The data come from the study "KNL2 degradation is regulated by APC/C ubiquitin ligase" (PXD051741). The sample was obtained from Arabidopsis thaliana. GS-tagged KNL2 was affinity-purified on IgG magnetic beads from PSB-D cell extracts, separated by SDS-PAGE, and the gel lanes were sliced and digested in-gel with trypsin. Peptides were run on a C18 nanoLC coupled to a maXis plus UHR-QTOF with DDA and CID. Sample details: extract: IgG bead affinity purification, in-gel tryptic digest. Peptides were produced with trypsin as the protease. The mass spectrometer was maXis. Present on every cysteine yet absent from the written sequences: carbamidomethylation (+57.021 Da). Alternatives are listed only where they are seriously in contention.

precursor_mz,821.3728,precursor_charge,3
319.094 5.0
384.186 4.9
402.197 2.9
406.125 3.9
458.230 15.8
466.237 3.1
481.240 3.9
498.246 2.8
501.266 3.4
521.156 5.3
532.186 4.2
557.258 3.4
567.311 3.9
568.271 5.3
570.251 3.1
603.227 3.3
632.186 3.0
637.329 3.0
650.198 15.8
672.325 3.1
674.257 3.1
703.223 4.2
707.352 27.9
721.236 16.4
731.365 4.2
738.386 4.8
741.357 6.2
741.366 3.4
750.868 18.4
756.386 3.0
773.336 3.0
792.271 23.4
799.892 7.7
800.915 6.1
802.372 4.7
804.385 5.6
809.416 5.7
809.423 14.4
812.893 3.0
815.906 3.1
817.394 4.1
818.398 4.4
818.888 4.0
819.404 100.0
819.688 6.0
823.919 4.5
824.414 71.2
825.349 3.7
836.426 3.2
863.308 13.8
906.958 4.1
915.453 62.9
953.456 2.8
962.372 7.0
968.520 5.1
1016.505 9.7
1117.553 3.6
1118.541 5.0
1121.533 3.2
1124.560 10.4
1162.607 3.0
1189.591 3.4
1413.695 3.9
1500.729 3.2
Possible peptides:
1) [+42.0106]-M[+15.9949]ESDEAAAVSPQATTPSGGTGASGPK | 99%
Modifications: acetylation on the N-terminus and oxidation on M1 | Precursor mass error: +2.1 ppm | Explained intensity: 43% | Cleavages seen: 14 of 25 | From protein: WD-40 repeat-containing protein MSI4 (MSI4, O22607) | Species: Arabidopsis thaliana | Neutral mass: 2461.097 Da
What each peak is:
319.094 5.0 <b2>
384.186 4.9 <SPQA internal>
402.197 2.9 <QATT internal>
406.125 3.9 <b3>
458.230 15.8 <y11(2+)>
466.237 3.1 <?>
481.240 3.9 <?>
498.246 2.8 <?>
501.266 3.4 <?>
521.156 5.3 <b4>
532.186 4.2 <?>
557.258 3.4 <?>
567.311 3.9 <?>
568.271 5.3 <?>
570.251 3.1 <?>
603.227 3.3 <?>
632.186 3.0 <b5-H2O>
637.329 3.0 <?>
650.198 15.8 <b5>
672.325 3.1 <?>
674.257 3.1 <?>
703.223 4.2 <b6-H2O>
707.352 27.9 <y16(2+)>
721.236 16.4 <b6>
731.365 4.2 <y9>
738.386 4.8 <?>
741.357 6.2 <?>
741.366 3.4 <?>
750.868 18.4 <y17(2+)>
756.386 3.0 <?>
773.336 3.0 <?>
792.271 23.4 <b7>
799.892 7.7 <?>
800.915 6.1 <?>
802.372 4.7 <?>
804.385 5.6 <?>
809.416 5.7 <?>
809.423 14.4 <?>
812.893 3.0 <?>
815.906 3.1 <?>
817.394 4.1 <?>
818.398 4.4 <y10>
818.888 4.0 <?>
819.404 100.0 <?>
819.688 6.0 <?>
823.919 4.5 <?>
824.414 71.2 <?>
825.349 3.7 <?>
836.426 3.2 <?>
863.308 13.8 <b8>
906.958 4.1 <y21(2+)>
915.453 62.9 <y11>
953.456 2.8 <?>
962.372 7.0 <b9>
968.520 5.1 <?>
1016.505 9.7 <y12>
1117.553 3.6 <y13>
1118.541 5.0 <?>
1121.533 3.2 <?>
1124.560 10.4 <?>
1162.607 3.0 <?>
1189.591 3.4 <?>
1413.695 3.9 <y16>
1500.729 3.2 <y17>